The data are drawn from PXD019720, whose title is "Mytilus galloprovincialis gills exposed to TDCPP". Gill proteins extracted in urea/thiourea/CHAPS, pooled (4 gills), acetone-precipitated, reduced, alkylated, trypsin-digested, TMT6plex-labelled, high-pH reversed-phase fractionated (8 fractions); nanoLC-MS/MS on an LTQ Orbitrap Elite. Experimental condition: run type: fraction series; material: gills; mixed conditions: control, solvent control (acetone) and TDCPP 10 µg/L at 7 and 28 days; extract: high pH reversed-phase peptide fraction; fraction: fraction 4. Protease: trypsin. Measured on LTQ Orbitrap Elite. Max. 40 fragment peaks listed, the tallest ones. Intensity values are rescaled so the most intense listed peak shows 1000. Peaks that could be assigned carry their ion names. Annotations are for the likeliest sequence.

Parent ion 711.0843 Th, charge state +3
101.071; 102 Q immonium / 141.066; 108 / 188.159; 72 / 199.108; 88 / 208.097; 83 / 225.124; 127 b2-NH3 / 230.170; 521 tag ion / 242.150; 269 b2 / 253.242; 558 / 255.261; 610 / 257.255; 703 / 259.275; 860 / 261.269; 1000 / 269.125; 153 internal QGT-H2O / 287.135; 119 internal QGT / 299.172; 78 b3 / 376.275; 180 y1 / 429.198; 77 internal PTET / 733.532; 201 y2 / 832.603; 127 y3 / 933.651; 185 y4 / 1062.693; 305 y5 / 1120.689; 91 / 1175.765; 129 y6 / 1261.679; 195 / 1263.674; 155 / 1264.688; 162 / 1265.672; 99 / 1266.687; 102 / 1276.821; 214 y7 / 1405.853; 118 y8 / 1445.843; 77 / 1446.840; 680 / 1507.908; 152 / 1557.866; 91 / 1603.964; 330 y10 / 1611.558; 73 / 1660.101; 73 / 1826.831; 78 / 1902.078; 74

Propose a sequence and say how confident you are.
1. LQGTQPTETLETVK[+229.1629]K[+229.1629]: 0.99

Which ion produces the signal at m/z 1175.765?
Identity of m/z 1175.765: y6 - the last 6 residues (LETVKK), charge 1+.

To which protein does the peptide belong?
E1 ubiquitin-activating enzyme (MGAL_10B049942, A0A8B6GA17), residues 668 to 682.

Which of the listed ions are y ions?
y1, y2, y3, y4, y5, y6, y7, y8 and y10.

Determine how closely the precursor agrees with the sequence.
The calculated m/z comes out at 711.0840, for an error of +0.4 ppm.